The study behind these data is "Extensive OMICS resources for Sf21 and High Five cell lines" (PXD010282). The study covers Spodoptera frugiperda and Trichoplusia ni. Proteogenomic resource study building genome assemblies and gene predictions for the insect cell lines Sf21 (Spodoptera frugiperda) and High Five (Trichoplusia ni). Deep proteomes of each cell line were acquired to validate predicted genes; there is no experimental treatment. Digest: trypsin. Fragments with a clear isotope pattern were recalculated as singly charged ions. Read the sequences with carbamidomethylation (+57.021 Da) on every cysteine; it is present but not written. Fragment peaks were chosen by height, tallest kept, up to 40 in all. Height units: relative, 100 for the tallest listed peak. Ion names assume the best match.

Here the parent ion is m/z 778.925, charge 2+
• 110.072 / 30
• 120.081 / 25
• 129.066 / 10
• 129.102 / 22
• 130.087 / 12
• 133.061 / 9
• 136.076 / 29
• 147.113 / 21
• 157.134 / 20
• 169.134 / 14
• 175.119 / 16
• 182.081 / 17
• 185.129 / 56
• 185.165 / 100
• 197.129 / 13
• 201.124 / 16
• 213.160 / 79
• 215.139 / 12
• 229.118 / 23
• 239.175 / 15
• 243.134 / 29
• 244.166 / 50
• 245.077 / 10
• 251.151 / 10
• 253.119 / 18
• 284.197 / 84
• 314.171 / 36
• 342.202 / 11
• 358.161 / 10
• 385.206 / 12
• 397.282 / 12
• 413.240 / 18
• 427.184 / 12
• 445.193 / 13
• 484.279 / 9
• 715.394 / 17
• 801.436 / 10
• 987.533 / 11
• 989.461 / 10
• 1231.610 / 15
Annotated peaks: a2 = 185.165; b2 = 213.160; y2 = 244.166; y1-H2O = 129.102; y1 = 147.113; y11 = 1231.610; internal IDES = 445.193; y1-NH3 = 130.087; y9 = 987.533; y7 = 801.436; internal IDE = 358.161
Possible sequences: {"LVIDESVETVDIPK": "90%"}
Elemental formula: C69H117N15O25 | Calculated mass: 1555.8345 Da | Matched intensity: 37% | Bond coverage: 6 of 13 | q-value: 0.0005 | Neutral mass: 1555.835 Da | Cleavage: one end was not made by the enzyme | Order taken from the database: L1-V2, D4-E5, S6-V7, E8-I12